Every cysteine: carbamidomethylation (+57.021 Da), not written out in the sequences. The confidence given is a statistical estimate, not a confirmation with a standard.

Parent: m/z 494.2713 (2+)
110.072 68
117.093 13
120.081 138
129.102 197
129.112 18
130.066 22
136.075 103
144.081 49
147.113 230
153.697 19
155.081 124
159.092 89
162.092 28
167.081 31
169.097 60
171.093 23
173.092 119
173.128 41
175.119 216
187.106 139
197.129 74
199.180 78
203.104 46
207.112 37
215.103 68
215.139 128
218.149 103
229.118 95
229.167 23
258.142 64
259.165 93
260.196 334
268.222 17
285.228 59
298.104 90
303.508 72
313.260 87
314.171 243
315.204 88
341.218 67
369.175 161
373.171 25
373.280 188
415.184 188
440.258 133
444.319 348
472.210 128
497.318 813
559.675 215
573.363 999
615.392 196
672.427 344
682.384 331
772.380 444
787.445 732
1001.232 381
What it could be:
- EADVEALLK: 0.99
Chemical formula: C43H74N10O16
Calculated monoisotopic mass: 986.5284 Da
Bond coverage: 7 of 8
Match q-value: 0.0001
From protein: Uncharacterized protein (CHLRE_04g221250v5, A0A2K3DU99)
Protein positions: 124-132
Precursor neutral mass: 986.528 Da
Fragment annotation: 573.36 (y5); 787.45 (y7); 444.32 (y4); 672.43 (y6); 260.20 (y2); 314.17 (internal EAL); 147.11 (y1); 129.10 (y1-H2O); 415.18 (b4); 373.28 (y3); 173.09 (a2); 298.10 (b3-H2O)

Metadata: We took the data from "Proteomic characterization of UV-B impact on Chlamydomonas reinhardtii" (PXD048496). Biological source: Chlamydomonas reinhardtii. Conditions of this sample: material: cells, membrane-enriched pellet; treatment: control (UV-B blocked); time: 16 h; medium: High Salt Medium. Protein cleavage by trypsin. Mass spectrometer: Q Exactive HF.